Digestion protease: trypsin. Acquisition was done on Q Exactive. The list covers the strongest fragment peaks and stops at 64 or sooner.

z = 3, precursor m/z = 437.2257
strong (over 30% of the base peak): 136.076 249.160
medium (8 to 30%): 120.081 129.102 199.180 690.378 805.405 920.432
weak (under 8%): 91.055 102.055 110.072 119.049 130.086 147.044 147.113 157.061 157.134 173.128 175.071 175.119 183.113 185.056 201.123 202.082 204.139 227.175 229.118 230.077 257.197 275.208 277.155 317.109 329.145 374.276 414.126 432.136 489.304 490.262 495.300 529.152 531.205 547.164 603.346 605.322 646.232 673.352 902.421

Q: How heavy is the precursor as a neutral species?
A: The neutral mass is 1308.655 Da, from (m/z − 1.00728) × 3.

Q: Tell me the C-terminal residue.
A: Lysine [K].

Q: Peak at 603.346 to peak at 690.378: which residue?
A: The gap amounts to 87.032; the matching residue is serine (S) at residue mass 87.032.

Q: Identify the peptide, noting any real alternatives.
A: YLLDN[Deamidated]SNDVKK
Reliability: confident, 99%
Runners-up: nothing close

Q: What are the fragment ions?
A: 136.076: imm. Y, 249.160: a2, 129.102: y1-H2O, 805.405: y7, 920.432: y8, 199.180: int(LL-CO), 690.378: y6, 201.123: int(LD-CO), 147.113: y1, 275.208: y2, 277.155: b2, 130.086: y1-NH3, 229.118: int(LD), 374.276: y3, 432.136: int(DN[Deamidated]SN), 603.346: y5, 317.109: int(N[Deamidated]SN), 902.421: y8-H2O, 227.175: int(LL), 489.304: y4, 230.077: int(ND), 257.197: y2-H2O, 329.145: int(NDV), 202.082: int(SN), 673.352: y6-NH3

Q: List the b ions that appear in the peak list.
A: b2.